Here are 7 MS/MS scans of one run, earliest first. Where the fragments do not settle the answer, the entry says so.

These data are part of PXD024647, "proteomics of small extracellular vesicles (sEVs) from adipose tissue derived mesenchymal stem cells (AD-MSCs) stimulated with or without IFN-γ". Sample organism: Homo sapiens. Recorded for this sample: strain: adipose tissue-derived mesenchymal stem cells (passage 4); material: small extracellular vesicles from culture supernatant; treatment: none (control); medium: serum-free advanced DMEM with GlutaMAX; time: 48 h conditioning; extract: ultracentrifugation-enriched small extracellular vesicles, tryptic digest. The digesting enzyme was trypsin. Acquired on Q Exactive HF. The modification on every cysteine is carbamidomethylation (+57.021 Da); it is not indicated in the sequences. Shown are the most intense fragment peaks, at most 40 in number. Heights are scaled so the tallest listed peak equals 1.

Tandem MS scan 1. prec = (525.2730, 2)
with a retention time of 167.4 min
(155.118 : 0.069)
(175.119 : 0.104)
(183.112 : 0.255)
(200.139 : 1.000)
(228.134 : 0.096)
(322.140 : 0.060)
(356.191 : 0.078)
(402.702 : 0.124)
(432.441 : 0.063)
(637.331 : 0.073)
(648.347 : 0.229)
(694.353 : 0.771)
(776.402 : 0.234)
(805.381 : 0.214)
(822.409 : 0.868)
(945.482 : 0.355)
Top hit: NLQGIS[Formyl]SFR, 0.45; or NLQGISS[Formyl]FR, 0.45
Positional isomers that this scan does not fully resolve.
Assignments for the first candidate:
y1 175.119
a2 200.139
b2 228.134
b3 356.191
y7-18^2 402.702
y5 637.331
y6 694.353
y7-17 805.381
y7 822.409

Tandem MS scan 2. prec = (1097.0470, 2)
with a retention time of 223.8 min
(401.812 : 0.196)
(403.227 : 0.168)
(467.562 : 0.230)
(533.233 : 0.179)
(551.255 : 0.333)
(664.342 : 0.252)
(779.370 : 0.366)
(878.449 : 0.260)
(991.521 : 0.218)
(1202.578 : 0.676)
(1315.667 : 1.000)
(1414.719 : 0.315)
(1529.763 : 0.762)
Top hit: LGEHNIDVLE[Dehydrated]GNEQFINAAK, 0.20; or LGEHNIDVLEGNE[Dehydrated]QFINAAK, 0.20; or something unlisted, 0.60
Positional isomers that this scan does not fully resolve.
Assignments for the first candidate:
y4 403.227
b5 551.255
b6 664.342
b7 779.370
b9 991.521
y11 1202.578
y12 1315.667
y13 1414.719
y14 1529.763

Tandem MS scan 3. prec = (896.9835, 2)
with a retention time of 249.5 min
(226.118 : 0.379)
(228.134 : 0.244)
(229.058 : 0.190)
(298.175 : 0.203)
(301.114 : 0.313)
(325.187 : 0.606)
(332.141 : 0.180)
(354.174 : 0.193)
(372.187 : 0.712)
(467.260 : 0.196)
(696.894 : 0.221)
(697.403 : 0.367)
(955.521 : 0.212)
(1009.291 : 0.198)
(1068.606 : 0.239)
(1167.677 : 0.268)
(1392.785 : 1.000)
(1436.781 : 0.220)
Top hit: AGDGVPQVIVVLTDGHSK picked at isotope +1, 0.90
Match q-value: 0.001
Assignments:
int(PQ) 226.118
int(QV) 228.134
b4 301.114
int(VPQ) 325.187
y3-17 354.174
y13^2 696.894
y9 955.521
y10 1068.606
y11 1167.677
y13 1392.785

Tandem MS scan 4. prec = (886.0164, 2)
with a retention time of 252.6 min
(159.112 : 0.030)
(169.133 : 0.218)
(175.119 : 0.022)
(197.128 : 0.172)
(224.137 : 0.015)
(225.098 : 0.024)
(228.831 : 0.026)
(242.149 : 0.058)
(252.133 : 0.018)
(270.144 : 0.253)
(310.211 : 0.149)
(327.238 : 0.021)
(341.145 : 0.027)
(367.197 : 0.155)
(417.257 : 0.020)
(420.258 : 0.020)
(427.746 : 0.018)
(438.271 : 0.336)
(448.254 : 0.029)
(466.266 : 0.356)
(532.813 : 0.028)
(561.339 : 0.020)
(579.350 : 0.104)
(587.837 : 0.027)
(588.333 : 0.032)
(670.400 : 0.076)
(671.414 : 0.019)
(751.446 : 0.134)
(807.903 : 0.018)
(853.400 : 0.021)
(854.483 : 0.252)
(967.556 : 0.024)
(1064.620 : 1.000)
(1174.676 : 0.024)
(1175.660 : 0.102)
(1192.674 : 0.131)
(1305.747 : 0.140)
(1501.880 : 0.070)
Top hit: [Formyl]-LQPVLQPLPSPGVGGKR, 0.90
Mass error: +1.7 ppm | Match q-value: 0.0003
Assignments:
int(PV-28) 169.133
y1 175.119
int(PV) 197.128
a2 242.149
b2-18 252.133
b2 270.144
int(PVL) 310.211
b3 367.197
y4 417.257
y9^2 427.746
a4 438.271
b4-18 448.254
b4 466.266
y11^2 532.813
b5-18 561.339
b5 579.350
y12-18^2 587.837
y12-17^2 588.333
y7 670.400
y15^2 751.446
y9 854.483
y10 967.556
y11 1064.620
y12-18 1174.676
y12-17 1175.660
y12 1192.674
y13 1305.747
y15 1501.880

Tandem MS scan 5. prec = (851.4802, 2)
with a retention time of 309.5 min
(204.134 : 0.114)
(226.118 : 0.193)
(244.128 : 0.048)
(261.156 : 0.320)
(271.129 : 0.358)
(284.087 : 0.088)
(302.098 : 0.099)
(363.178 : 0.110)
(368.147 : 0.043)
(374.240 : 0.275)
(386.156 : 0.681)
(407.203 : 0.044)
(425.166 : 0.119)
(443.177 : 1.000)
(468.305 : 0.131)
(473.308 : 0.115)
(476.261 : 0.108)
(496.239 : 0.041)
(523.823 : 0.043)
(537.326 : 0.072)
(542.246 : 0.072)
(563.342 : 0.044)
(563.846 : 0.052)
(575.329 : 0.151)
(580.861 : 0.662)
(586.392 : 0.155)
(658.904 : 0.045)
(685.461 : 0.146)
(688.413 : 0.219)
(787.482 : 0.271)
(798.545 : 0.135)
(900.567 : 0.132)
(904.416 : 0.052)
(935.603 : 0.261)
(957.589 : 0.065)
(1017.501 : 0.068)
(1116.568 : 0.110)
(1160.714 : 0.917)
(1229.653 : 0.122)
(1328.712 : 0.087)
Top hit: [Formyl]-IEDGVPQHLVLVLGGK, 0.85; or something unlisted, 0.15
Mass error: -0.2 ppm | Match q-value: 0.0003
Assignments:
y2 204.134
int(PQ) 226.118
y3-17 244.128
y3 261.156
b2 271.129
int(EDG-18) 284.087
int(EDG) 302.098
int(PQH) 363.178
b3-18 368.147
y4 374.240
b3 386.156
b4-18 425.166
b4 443.177
y9^2 468.305
y5 473.308
int(PQHL) 476.261
y10-17^2 523.823
b5 542.246
int(PQHLV) 575.329
y11^2 580.861
y6 586.392
y13^2 658.904
y7 685.461
int(PQHLVL) 688.413
y8 798.545
b8 904.416
y9 935.603
b9 1017.501
b10 1116.568
y11 1160.714
b11 1229.653
b12 1328.712

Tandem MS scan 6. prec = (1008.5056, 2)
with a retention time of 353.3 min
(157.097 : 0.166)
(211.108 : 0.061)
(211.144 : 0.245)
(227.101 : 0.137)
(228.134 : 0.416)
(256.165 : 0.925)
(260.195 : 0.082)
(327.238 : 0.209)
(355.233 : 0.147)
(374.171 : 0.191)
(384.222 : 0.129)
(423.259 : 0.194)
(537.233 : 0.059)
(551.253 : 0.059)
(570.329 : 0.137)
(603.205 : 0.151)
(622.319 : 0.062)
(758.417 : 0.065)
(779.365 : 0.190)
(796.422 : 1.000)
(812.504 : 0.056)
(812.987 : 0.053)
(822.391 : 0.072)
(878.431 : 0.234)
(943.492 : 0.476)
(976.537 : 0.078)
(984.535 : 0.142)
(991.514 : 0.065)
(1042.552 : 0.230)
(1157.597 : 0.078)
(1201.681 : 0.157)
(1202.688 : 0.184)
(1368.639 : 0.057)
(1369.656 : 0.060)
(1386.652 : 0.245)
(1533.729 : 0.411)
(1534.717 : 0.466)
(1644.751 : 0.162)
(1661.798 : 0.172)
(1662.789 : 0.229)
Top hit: VGVVQFS[Formyl]NDVFPEFYLK, 0.85; or something unlisted, 0.15
Mass error: -3.7 ppm | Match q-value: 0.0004
Assignments:
b2 157.097
int(PE) 227.101
int(VQ) 228.134
b3 256.165
y2 260.195
a4 327.238
b4 355.233
int(FPE) 374.171
int(GVVQ) 384.222
y3 423.259
int(PEFY) 537.233
y4 570.329
y6 796.422
y13-18^2 822.391
y7 943.492
y8 1042.552
y9 1157.597
y11-18 1368.639
y11 1386.652
y12 1533.729
y13-17 1644.751
y13 1661.798
y13 M+1 1662.789

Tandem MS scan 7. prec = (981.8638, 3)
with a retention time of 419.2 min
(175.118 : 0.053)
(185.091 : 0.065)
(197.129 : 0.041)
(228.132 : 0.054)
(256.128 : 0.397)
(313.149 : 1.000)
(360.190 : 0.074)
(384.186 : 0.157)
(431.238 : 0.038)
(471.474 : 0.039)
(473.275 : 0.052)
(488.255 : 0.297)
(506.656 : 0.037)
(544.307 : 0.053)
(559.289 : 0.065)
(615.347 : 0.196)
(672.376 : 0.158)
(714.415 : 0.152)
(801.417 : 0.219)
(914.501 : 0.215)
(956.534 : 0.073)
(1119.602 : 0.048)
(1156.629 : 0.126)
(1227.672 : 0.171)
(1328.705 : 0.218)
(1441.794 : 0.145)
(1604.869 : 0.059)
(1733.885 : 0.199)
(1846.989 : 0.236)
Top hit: [Formyl]-VGAGAPVYLAAVLEYLTAEILELAGNAAR, 0.90
Mass error: -2.0 ppm | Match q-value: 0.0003
Assignments:
y1 175.118
b2 185.091
int(PV) 197.129
a3 228.132
b3 256.128
b4 313.149
int(PVY) 360.190
b5 384.186
y4 431.238
int(PVYL) 473.275
y5 488.255
int(PVYLA) 544.307
y6 559.289
int(PVYLAA) 615.347
y7 672.376
y8 801.417
y9 914.501
y11 1156.629
y12 1227.672
y13 1328.705
y14 1441.794
y15 1604.869
y16 1733.885
y17 1846.989